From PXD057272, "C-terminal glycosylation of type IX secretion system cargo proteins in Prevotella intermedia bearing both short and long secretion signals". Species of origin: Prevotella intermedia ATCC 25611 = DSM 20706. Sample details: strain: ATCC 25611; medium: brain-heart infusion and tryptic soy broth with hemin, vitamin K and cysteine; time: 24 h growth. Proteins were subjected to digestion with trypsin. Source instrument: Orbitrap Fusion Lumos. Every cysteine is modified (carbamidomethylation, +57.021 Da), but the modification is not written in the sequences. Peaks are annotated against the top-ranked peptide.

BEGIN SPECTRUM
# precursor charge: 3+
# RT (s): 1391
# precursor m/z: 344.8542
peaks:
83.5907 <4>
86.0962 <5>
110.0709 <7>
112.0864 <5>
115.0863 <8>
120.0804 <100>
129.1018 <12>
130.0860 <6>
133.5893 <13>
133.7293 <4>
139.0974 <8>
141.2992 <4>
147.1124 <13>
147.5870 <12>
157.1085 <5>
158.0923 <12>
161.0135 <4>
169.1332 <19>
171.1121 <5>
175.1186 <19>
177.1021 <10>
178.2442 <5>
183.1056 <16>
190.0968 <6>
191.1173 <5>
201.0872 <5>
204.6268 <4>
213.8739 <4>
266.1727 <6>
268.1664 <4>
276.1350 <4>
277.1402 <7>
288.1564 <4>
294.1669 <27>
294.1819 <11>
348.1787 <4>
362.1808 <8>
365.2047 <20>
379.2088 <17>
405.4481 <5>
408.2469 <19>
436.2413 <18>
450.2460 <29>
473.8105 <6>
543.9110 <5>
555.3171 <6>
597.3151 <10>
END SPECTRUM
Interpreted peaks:
ion	m/z
immonium H	110.0709
immonium R-NH3	112.0864
immonium F	120.0804
b2++	147.5870
y1-H2O	157.1085
y1-NH3	158.0923
y1	175.1186
b3++	183.1056
a2	266.1727
FAG internal	276.1350
b2-NH3	277.1402
b2	294.1669
b3-NH3	348.1787
y3-NH3	362.1808
b3	365.2047
y3	379.2088
a4	408.2469
b4	436.2413
y4	450.2460
y5	597.3151
ID: RHAAFAGFR
Probability correct: 99%
Close rivals: nothing close
Modified residues: none
Intensity explained: 65%
Bonds covered: 6 of 8
Neutral mass: 1031.541 Da
Stretches of unproven order: R1-H2, G7-F8